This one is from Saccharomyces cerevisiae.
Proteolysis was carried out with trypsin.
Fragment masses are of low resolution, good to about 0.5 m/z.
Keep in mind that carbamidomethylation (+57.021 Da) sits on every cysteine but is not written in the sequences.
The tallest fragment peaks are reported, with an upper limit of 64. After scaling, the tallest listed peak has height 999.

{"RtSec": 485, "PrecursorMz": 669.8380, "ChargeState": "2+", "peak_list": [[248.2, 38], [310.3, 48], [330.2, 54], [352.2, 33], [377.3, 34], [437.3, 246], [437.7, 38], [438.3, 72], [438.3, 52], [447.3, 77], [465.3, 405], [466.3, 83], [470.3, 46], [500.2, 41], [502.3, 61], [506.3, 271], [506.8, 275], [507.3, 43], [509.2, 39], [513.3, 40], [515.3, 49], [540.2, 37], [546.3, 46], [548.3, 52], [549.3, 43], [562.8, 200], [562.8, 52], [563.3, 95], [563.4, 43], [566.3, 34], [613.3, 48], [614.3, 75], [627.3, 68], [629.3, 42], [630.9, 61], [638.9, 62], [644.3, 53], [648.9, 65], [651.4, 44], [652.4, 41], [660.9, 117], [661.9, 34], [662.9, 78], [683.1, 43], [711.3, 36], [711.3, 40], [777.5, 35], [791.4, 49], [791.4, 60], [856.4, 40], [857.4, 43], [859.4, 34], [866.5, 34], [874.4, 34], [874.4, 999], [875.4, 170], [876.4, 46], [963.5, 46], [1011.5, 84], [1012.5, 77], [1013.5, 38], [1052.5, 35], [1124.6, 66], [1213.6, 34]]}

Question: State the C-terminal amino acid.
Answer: K = lysine.

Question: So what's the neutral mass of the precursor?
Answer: First m/z − 1.00728, then × 2: 1337.661 Da.

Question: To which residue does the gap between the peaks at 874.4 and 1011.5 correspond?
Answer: Between the peaks lies a gap of 137.1, matching histidine (H), for which the residue mass is 137.1.

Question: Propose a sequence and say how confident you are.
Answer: ITIHPNDGNETK (0.99)

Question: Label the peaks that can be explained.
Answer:
- 248.2: y2
- 310.3: b3-H2O
- 377.3: y3
- 437.3: a4
- 437.7: y8++
- 447.3: b4-H2O
- 465.3: b4
- 466.3: b4 iso1
- 506.3: y9++
- 548.3: y5
- 562.8: y10++
- 613.3: y11++
- 660.9: prec-H2O++
- 777.5: y7
- 791.4: b7
- 856.4: y8-H2O
- 857.4: y8-NH3
- 874.4: y8
- 875.4: y8 iso1
- 1011.5: y9
- 1124.6: y10